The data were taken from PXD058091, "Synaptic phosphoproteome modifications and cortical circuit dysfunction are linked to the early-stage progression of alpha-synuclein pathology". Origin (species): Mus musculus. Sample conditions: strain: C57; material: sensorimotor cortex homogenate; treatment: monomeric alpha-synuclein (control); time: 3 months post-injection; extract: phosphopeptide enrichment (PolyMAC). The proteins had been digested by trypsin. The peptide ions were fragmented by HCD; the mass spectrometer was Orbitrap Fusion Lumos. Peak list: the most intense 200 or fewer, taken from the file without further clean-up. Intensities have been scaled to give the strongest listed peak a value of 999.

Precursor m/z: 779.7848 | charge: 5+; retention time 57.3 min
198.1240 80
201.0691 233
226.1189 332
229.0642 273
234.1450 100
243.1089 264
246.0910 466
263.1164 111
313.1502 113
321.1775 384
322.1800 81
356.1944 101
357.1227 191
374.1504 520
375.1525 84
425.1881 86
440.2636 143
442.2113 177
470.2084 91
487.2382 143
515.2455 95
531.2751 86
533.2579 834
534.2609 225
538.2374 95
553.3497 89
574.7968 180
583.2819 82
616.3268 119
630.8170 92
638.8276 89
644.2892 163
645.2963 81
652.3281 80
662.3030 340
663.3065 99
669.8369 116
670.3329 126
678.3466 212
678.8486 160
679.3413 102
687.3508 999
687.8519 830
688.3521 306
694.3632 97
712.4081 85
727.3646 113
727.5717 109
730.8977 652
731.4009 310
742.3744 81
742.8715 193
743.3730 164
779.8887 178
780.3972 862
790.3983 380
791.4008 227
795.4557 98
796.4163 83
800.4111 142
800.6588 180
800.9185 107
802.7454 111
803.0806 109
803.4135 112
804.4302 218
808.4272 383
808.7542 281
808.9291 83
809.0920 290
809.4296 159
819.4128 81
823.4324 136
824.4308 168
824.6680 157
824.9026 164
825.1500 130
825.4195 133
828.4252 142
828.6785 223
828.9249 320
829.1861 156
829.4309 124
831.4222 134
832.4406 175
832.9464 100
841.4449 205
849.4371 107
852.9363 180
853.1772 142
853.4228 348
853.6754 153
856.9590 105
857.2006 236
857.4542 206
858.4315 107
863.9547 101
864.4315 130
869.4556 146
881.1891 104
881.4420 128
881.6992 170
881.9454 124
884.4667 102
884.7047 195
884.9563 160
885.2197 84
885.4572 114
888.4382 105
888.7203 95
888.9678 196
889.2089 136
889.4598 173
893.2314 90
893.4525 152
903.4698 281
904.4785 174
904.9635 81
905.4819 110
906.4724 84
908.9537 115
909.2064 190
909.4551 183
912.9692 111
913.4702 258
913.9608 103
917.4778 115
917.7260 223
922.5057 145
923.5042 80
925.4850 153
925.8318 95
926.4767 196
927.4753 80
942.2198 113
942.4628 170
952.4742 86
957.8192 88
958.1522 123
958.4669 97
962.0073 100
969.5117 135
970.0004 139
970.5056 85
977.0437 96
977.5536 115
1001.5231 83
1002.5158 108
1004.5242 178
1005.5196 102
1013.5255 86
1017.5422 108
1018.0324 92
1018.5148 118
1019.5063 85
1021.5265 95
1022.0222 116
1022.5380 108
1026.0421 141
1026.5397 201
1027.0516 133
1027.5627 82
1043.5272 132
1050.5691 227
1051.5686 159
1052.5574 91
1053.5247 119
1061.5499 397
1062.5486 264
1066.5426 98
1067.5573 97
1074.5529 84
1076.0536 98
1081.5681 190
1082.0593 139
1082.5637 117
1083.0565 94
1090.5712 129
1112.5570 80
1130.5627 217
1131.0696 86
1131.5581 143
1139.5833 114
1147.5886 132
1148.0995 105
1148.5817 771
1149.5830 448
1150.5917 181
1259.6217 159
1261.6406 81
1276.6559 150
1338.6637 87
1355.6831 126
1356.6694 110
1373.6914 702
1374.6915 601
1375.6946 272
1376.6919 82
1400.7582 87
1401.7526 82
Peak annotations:
int PQ-CO: 198.12
int PQ: 226.12
b2-NH3: 229.06
y2: 234.15
int NQ: 243.11
b2: 246.09
int PQS: 313.15
y3: 321.18
y3 13C: 322.18
int NQL: 356.19
b3-NH3: 357.12
b3: 374.15
b3 13C: 375.15
b4-NH3: 470.21
b4: 487.24
y5-H2O: 515.25
y10²⁺: 531.28
y5: 533.26
y5 13C: 534.26
int LS(ph)RT: 538.24
y11²⁺: 574.80
b5-NH3: 583.28
y12²⁺: 638.83
y6-H2O: 644.29
y6-H2O 13C: 645.30
y6: 662.30
y6 13C: 663.31
y13-H2O²⁺: 678.35
y13-H2O²⁺ 13C: 678.85
y13²⁺: 687.35
y13²⁺ 13C: 687.85
y13²⁺ 13C2: 688.35
y14-H2O²⁺: 742.37
y14-NH3²⁺: 742.87
y14-NH3²⁺ 13C: 743.37
y7: 790.40
y7 13C: 791.40
y22³⁺: 808.43
y8: 903.47
y8 13C: 904.48
y8 13C2: 905.48
b8-H3PO4: 926.48
b8-H3PO4 13C: 927.48
y26³⁺: 957.82
y26³⁺ 13C: 958.15
y9: 1004.52
y9 13C: 1005.52
y19²⁺: 1021.53
y19²⁺ 13C: 1022.02
y28³⁺: 1043.53
y10: 1061.55
y10 13C: 1062.55
y20-H2O²⁺: 1090.57
y11-H2O: 1130.56
y11-H2O 13C: 1131.56
y11: 1148.58
y11 13C: 1149.58
y11 13C2: 1150.59
y12-NH3: 1259.62
y12: 1276.66
y13-H2O: 1355.68
y13-NH3: 1356.67
y13: 1373.69
y13 13C: 1374.69
y13 13C2: 1375.69
y13 13C3: 1376.69
Potential peptides:
* MNQLLS(ph)RTPALS(ph)PQRPLTTQQPQSGTLKEPDSSK	tentative
* MNQLLS(ph)RT(ph)PALSPQRPLTTQQPQSGTLKEPDSSK	speculative
* MNQLLS(ph)RTPALSPQRPLT(ph)TQQPQSGTLKEPDSSK	speculative
* MNQLLS(ph)RTPALSPQRPLTT(ph)QQPQSGTLKEPDSSK	speculative
Protein match: Synapsin-2 (Syn2, Q64332); Location: 415-448; Organism: Mus musculus